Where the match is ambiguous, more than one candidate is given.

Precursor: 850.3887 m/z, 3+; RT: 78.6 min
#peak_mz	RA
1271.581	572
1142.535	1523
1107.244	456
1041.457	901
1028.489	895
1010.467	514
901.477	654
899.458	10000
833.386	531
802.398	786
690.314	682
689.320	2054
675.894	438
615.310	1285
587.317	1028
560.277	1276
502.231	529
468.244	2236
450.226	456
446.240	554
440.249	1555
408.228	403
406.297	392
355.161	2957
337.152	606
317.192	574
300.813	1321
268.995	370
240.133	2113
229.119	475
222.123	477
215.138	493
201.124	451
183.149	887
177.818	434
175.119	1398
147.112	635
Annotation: 175.12 y1 +R | 317.19 y3 +AA | 446.24 y4 +E | 560.28 y5 +N | 689.32 y6 +E | 802.40 y7 +I | 899.46 y8 +P | 450.23 y8(2+) | 1028.49 y9 +E | 1142.54 y10 +N | 1271.58 y11 +E | 1041.46 y18(2+) | 240.13 b2 +(-17.03)-QK | 355.16 b3 +D | 468.24 b4 +I | 615.31 b5 +F | 833.39 b7 +AM(+15.99) | 222.12 b2-H2O | 337.15 b3-H2O | 440.25 a4 | 587.32 a5 | 201.12 internal DI-CO | 229.12 internal DI
Shortlist:
  (-17.03)-QKDIFAM(+15.99)DDKSENEPIENEAAR, 99%
Backbone bonds with an ion: 15 of 21; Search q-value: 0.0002; Taxon: Rattus norvegicus; Measured neutral mass: 2548.144 Da

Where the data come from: The origin of the sample is Rattus norvegicus. Sample details: strain: Sprague-Dawley; material: liver; treatment: none (standard diet alone); dose: 0 mg/kg body weight; medium: standard diet; time: 12 weeks. Proteolytic enzyme: trypsin. Note that the data were acquired on Q Exactive with HCD fragmentation.